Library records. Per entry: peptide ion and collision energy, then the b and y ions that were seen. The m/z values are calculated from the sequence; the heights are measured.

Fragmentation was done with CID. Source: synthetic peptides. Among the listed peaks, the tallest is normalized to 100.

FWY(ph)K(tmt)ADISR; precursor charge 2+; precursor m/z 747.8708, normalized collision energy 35
262.151 / 6 y_2
334.155 / 1 b_2
375.235 / 52 y_3
459.782 / 6 y_6^2+
467.725 / 1 b_4^2+
490.262 / 7 y_4
503.243 / 2 b_5^2+
560.757 / 100 b_6^2+
561.299 / 43 y_5
577.185 / 3 b_3
581.297 / 10 y_7^2+
617.299 / 4 b_7^2+
660.815 / 4 b_8^2+
674.337 / 14 y_8^2+
918.557 / 2 y_6
934.443 / 3 b_4
1005.480 / 4 b_5
1120.507 / 31 b_6
1161.587 / 2 y_7
1233.591 / 3 b_7
1320.623 / 4 b_8

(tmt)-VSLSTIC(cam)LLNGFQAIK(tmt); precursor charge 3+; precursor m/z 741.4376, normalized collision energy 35
329.239 / 5 b_1
344.731 / 5 y_4^2+
376.276 / 100 y_1
416.271 / 5 b_2
418.266 / 5 y_5^2+
446.776 / 8 y_6^2+
489.360 / 77 y_2
503.798 / 8 y_7^2+
529.355 / 8 b_3
560.397 / 51 y_3
616.387 / 8 b_4
688.456 / 54 y_4
696.897 / 51 y_10^2+
717.434 / 13 b_5
830.518 / 23 b_6
835.524 / 10 y_5
847.479 / 3 y_13^2+
892.545 / 23 y_6
904.021 / 3 y_14^2+
990.549 / 13 b_7
1006.588 / 18 y_7
1103.633 / 10 b_8
1119.672 / 3 y_8
1216.717 / 13 b_9
1330.760 / 3 b_10

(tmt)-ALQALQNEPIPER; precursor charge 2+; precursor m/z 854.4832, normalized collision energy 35
301.207 / 18 b_1
401.214 / 28 y_3
414.291 / 20 b_2
514.298 / 8 y_4
542.350 / 38 b_3
611.351 / 100 y_5
613.387 / 32 b_4
726.471 / 32 b_5
740.394 / 8 y_6
968.573 / 18 b_7
982.495 / 22 y_8
1095.579 / 26 y_9
1097.615 / 79 b_8
1166.616 / 37 y_10
1194.668 / 6 b_9
1294.675 / 27 y_11
1307.752 / 44 b_10
1407.759 / 24 y_12
1533.847 / 14 b_12

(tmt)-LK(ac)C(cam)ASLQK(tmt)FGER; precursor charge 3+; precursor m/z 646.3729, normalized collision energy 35
257.184 / 4 b_2^2+
337.199 / 3 b_3^2+
343.254 / 8 b_1
361.183 / 4 y_3
372.717 / 2 b_4^2+
416.233 / 3 b_5^2+
433.258 / 4 y_5^2+
497.288 / 4 y_6^2+
508.251 / 4 y_4
513.360 / 15 b_2
536.805 / 2 b_7^2+
553.830 / 6 y_7^2+
597.346 / 11 y_8^2+
632.864 / 16 y_9^2+
673.390 / 9 b_3
712.880 / 17 y_10^2+
715.434 / 39 b_8^2+
744.428 / 6 b_4
788.968 / 20 b_9^2+
797.932 / 45 y_11^2+
817.479 / 11 b_10^2+
831.460 / 8 b_5
865.509 / 3 y_5
882.000 / 100 b_11^2+
944.544 / 4 b_6
993.568 / 2 y_6
1072.602 / 3 b_7
1106.652 / 1 y_7
1193.684 / 1 y_8

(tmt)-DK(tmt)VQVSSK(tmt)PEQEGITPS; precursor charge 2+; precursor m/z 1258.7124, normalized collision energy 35
657.859 / 4 y_10^2+
701.375 / 3 y_11^2+
702.455 / 8 b_2
731.357 / 3 y_7
744.891 / 4 y_12^2+
780.490 / 15 b_8^2+
794.425 / 4 y_13^2+
801.523 / 14 b_3
829.016 / 3 b_9^2+
858.454 / 4 y_14^2+
893.538 / 24 b_10^2+
907.989 / 4 y_15^2+
929.582 / 22 b_4
957.452 / 21 y_9
1022.088 / 55 b_12^2+
1028.651 / 19 b_5
1050.599 / 52 b_13^2+
1086.617 / 37 y_16^2+
1107.141 / 100 b_14^2+
1115.682 / 16 b_6
1157.665 / 59 b_15^2+
1202.714 / 25 b_7
1206.191 / 19 b_16^2+
1314.710 / 4 y_10
1401.742 / 5 y_11
1488.774 / 10 y_12
1559.972 / 19 b_8
1587.843 / 4 y_13
1715.901 / 4 y_14
1786.068 / 4 b_10
1814.970 / 2 y_15

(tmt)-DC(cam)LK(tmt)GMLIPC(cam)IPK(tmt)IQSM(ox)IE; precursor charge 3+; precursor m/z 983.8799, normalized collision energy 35
345.197 / 4 b_1
488.289 / 3 b_4^2+
495.212 / 1 y_4
505.228 / 1 b_2
516.799 / 5 b_5^2+
582.320 / 27 b_6^2+
595.836 / 2 y_8^2+
618.312 / 2 b_3
638.862 / 64 b_7^2+
652.378 / 1 y_9^2+
695.404 / 100 b_8^2+
736.355 / 1 y_6
743.930 / 1 b_9^2+
780.920 / 25 y_11^2+
823.945 / 19 b_10^2+
837.462 / 2 y_12^2+
880.487 / 22 b_11^2+
894.004 / 1 y_13^2+
929.014 / 1 b_12^2+
1032.591 / 1 b_5
1093.612 / 2 y_7
1107.643 / 7 b_13^2+
1163.632 / 7 b_6
1190.665 / 31 y_8
1223.206 / 1 y_17^2+
1228.214 / 8 b_15^2+
1271.730 / 3 b_16^2+
1276.716 / 9 b_7
1303.221 / 2 y_18^2+
1303.749 / 6 y_9
1389.800 / 35 b_8
1463.780 / 2 y_10
1560.833 / 35 y_11
1673.917 / 2 y_12
1759.967 / 2 b_11

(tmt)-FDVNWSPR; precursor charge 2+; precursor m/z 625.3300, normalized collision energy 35
272.172 / 7 y_2
273.145 / 1 y_4^2+
359.204 / 6 y_3
377.239 / 10 b_1
437.214 / 3 y_7^2+
492.266 / 100 b_2
545.283 / 7 y_4
591.334 / 10 b_3
659.326 / 8 y_5
705.377 / 24 b_4
758.394 / 93 y_6
873.421 / 20 y_7
891.456 / 20 b_5
978.488 / 39 b_6
1075.541 / 6 b_7

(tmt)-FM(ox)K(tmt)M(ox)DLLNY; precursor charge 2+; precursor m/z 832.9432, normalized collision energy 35
296.124 / 1 y_2
377.239 / 4 b_1
409.208 / 2 y_3
514.787 / 3 b_4^2+
522.292 / 2 y_4
571.310 / 5 y_7^2+
572.301 / 66 b_5^2+
628.843 / 18 b_6^2+
685.385 / 49 b_7^2+
742.406 / 100 b_8^2+
784.355 / 2 y_6
881.532 / 3 b_3
1141.612 / 2 y_7
1143.594 / 4 b_5
1256.678 / 1 b_6
1288.648 / 2 y_8
1369.762 / 2 b_7

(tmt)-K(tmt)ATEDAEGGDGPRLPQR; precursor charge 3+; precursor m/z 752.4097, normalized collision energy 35
294.218 / 2 b_1^2+
383.738 / 2 y_6^2+
400.230 / 7 y_3
412.248 / 100 y_7^2+
444.781 / 1 b_4^2+
502.295 / 11 b_5^2+
513.314 / 8 y_4
587.428 / 4 b_1
602.335 / 6 b_7^2+
626.823 / 32 y_12^2+
630.845 / 2 b_8^2+
658.465 / 1 b_2
659.356 / 2 b_9^2+
684.337 / 3 y_13^2+
716.870 / 12 b_10^2+
799.382 / 2 y_15^2+
823.490 / 6 y_7
834.900 / 4 y_16^2+
871.957 / 6 b_13^2+
888.555 / 4 b_4
928.499 / 1 b_14^2+
1003.582 / 27 b_5
1041.055 / 11 b_16^2+
1203.662 / 8 b_7
1252.639 / 1 y_12
1432.732 / 37 b_10

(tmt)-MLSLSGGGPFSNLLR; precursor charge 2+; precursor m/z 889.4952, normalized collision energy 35
288.203 / 2 y_2
361.211 / 47 b_1
401.287 / 3 y_3
474.295 / 45 b_2
515.330 / 10 y_4
561.327 / 61 b_3
602.362 / 14 y_5
609.336 / 2 y_12^2+
674.411 / 41 b_4
709.394 / 2 y_14^2+
749.430 / 2 y_6
761.443 / 49 b_5
818.464 / 17 b_6
846.483 / 21 y_7
875.486 / 25 b_7
903.505 / 15 y_8
932.507 / 41 b_8
960.526 / 22 y_9
1017.548 / 64 y_10
1029.560 / 3 b_9
1104.580 / 100 y_11
1176.628 / 16 b_10
1217.664 / 41 y_12
1263.661 / 7 b_11
1304.696 / 70 y_13
1377.703 / 9 b_12
1417.780 / 46 y_14
1490.787 / 8 b_13
1603.872 / 18 b_14

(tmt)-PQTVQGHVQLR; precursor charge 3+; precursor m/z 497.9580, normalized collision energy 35
175.119 / 10 y_1
208.634 / 2 y_3^2+
288.203 / 9 y_2
327.223 / 43 b_1
355.209 / 27 y_6^2+
416.262 / 54 y_3
419.238 / 10 y_7^2+
455.282 / 30 b_2
468.772 / 19 y_8^2+
489.272 / 42 b_7^2+
515.330 / 88 y_4
519.296 / 2 y_9^2+
538.806 / 41 b_8^2+
556.329 / 100 b_3
583.325 / 3 y_10^2+
602.835 / 28 b_9^2+
652.389 / 36 y_5
655.398 / 60 b_4
659.377 / 25 b_10^2+
709.410 / 86 y_6
783.456 / 28 b_5
837.469 / 55 y_7
840.478 / 35 b_6
936.537 / 7 y_8
1037.585 / 1 y_9

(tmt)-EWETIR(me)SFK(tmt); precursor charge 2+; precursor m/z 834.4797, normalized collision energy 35
359.213 / 36 b_1
376.276 / 23 y_1
447.292 / 3 y_5^2+
497.816 / 28 y_6^2+
523.344 / 19 y_2
529.795 / 5 b_6^2+
545.292 / 20 b_2
562.337 / 3 y_7^2+
573.311 / 5 b_7^2+
610.376 / 59 y_3
646.845 / 22 b_8^2+
655.377 / 100 y_8^2+
674.335 / 46 b_3
775.382 / 36 b_4
780.493 / 13 y_4
888.466 / 20 b_5
893.577 / 10 y_5
994.625 / 39 y_6
1058.583 / 14 b_6
1123.667 / 18 y_7
1145.615 / 5 b_7
1292.684 / 15 b_8
1309.747 / 36 y_8

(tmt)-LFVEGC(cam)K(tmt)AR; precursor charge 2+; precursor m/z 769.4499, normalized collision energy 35
343.254 / 48 b_1
382.226 / 2 y_4^2+
410.737 / 8 y_5^2+
490.323 / 47 b_2
524.792 / 10 y_7^2+
589.391 / 43 b_3
598.326 / 11 y_8^2+
603.414 / 41 y_3
646.875 / 13 b_7^2+
682.394 / 44 b_8^2+
718.434 / 90 b_4
763.445 / 5 y_4
775.455 / 5 b_5
820.466 / 100 y_5
935.486 / 12 b_6
949.509 / 39 y_6
1048.577 / 47 y_7
1195.646 / 66 y_8
1292.744 / 7 b_7
1363.781 / 42 b_8

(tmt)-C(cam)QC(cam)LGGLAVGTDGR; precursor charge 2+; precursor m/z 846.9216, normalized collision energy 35
347.167 / 2 y_3
390.201 / 15 b_1
448.215 / 2 y_4
505.237 / 21 y_5
518.259 / 11 b_2
588.296 / 4 y_12^2+
604.305 / 15 y_6
675.342 / 18 y_7
678.290 / 24 b_3
788.426 / 6 y_8
791.374 / 29 b_4
848.396 / 1 b_5
902.469 / 35 y_10
905.417 / 24 b_6
1015.553 / 15 y_11
1018.501 / 33 b_7
1089.538 / 46 b_8
1175.584 / 18 y_12
1188.607 / 49 b_9
1245.628 / 7 b_10
1303.642 / 14 y_13
1346.676 / 4 b_11
1461.703 / 100 b_12
1518.724 / 7 b_13